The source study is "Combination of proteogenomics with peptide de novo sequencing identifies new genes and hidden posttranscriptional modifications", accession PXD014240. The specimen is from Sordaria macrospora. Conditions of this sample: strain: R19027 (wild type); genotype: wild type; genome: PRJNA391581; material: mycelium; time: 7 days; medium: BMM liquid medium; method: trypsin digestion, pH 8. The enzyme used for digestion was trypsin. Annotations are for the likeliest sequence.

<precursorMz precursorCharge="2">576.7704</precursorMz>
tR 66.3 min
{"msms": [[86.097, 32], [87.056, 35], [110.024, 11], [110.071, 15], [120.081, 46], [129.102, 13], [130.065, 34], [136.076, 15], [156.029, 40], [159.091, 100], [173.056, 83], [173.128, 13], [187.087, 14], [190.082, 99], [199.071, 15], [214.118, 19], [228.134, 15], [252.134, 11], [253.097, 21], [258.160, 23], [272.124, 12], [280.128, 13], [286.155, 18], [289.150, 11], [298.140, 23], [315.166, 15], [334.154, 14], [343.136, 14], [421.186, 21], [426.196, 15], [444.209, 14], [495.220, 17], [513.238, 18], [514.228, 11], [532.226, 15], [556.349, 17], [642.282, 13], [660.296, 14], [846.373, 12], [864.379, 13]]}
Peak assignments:
- 190.082: y2
- 289.150: y3
- 444.209: b4
- 864.379: b7
- 173.056: y2-NH3
- 272.124: y3-NH3
- 199.071: b2-H2O
- 298.140: b3-H2O
- 426.196: b4-H2O
- 513.238: b5-H2O
- 660.296: b6-H2O
- 846.373: b7-H2O
- 214.118: VN internal
- 228.134: VQ internal
- 258.160: WV-CO internal
- 286.155: WV internal
- 315.166: SVQ internal
- 334.154: FW internal
- 421.186: SFW internal
- 87.056: immonium N
- 120.081: immonium F
- 159.091: immonium W
Putative IDs:
1. ESVQSFWVNG (0.80)